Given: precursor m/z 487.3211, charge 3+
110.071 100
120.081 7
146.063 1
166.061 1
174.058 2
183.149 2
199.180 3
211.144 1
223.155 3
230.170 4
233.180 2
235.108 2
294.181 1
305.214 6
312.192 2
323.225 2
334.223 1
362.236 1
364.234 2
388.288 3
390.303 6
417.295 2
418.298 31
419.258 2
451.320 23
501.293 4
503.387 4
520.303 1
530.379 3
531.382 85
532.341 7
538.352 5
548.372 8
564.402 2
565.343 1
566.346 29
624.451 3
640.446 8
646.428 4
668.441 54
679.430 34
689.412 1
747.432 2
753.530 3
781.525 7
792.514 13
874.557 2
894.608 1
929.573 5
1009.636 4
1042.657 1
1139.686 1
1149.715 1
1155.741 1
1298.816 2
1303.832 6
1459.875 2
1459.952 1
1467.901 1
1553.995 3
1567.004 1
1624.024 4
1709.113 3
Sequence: [TMTpro]-ILHLDLK[TMTpro] (confidence 0.70) / [TMTpro]-IIHLDLK[TMTpro] (confidence 0.15) / [TMTpro]-LLHLDLK[TMTpro] (confidence 0.15)
Mass alone cannot separate the I and L versions.
Neutral mass: 1458.941 Da
Peak identities (top candidate): 110.071 immonium H | 305.214 cleaved tag | 364.234 internal LHL | 390.303 a1 | 418.298 b1 | 451.320 y1 | 503.387 a2 | 531.382 b2 | 564.402 y2 | 640.446 a3 | 668.441 b3 | 679.430 y3 | 753.530 a4 | 781.525 b4 | 792.514 y4 | 929.573 y5 | 1009.636 b6 | 1042.657 y6 | 1459.952 precursor

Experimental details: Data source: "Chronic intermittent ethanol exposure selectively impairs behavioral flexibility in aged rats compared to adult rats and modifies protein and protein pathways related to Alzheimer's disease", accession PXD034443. Origin (species): Rattus norvegicus. Sample conditions: material: hippocampus; time: young adult (8 weeks old at start); tmt mix: ethanol gavage and water gavage rats; fraction: 20. The protease used was trypsin. Analysis was carried out on Q Exactive HF.